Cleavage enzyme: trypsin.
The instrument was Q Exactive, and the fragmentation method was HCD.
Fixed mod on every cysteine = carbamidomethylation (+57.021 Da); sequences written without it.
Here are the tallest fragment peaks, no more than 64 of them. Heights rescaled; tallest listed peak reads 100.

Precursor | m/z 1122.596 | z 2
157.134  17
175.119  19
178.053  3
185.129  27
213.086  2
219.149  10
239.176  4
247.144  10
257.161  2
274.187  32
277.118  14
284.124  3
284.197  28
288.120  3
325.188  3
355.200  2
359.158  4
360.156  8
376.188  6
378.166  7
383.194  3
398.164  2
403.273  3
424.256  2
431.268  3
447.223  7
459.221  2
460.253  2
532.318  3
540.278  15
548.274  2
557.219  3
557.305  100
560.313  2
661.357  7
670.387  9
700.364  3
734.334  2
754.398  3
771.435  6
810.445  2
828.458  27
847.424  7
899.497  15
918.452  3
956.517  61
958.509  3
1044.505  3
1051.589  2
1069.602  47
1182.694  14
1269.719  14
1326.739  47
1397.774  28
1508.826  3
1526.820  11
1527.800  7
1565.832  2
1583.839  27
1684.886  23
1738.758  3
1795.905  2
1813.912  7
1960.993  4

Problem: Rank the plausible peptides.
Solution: AIVFETGEAGSILGAGTLPGEVR (prob. 0.99)

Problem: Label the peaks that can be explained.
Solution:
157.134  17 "a2"
175.119  19 "y1"
178.053  3 "unknown"
185.129  27 "b2"
213.086  2 "unknown"
219.149  10 "internal-VF-28"
239.176  4 "unknown"
247.144  10 "internal-VF"
257.161  2 "y2-17"
274.187  32 "y2"
277.118  14 "internal-FE"
284.124  3 "internal-PGE"
284.197  28 "b3"
288.120  3 "internal-ETG"
325.188  3 "unknown"
355.200  2 "unknown"
359.158  4 "internal-TGEA"
360.156  8 "internal-FET-18"
376.188  6 "internal-VFE"
378.166  7 "internal-FET"
383.194  3 "internal-PGEV"
398.164  2 "unknown"
403.273  3 "a4"
424.256  2 "unknown"
431.268  3 "b4"
447.223  7 "unknown"
459.221  2 "unknown"
460.253  2 "y4"
532.318  3 "unknown"
540.278  15 "y5-17"
548.274  2 "unknown"
557.219  3 "unknown"
557.305  100 "y5"
560.313  2 "b5"
661.357  7 "b6"
670.387  9 "y6"
700.364  3 "b7-18"
734.334  2 "unknown"
754.398  3 "unknown"
771.435  6 "y7"
810.445  2 "y8-18"
828.458  27 "y8"
847.424  7 "b8"
899.497  15 "y9"
918.452  3 "b9"
956.517  61 "y10"
958.509  3 "unknown"
1044.505  3 "b11-18"
1051.589  2 "y11-18"
1069.602  47 "y11"
1182.694  14 "y12"
1269.719  14 "y13"
1326.739  47 "y14"
1397.774  28 "y15"
1508.826  3 "unknown"
1526.820  11 "y16"
1527.800  7 "unknown"
1565.832  2 "y17-18"
1583.839  27 "y17"
1684.886  23 "y18"
1738.758  3 "unknown"
1795.905  2 "y19-18"
1813.912  7 "unknown"
1960.993  4 "y20"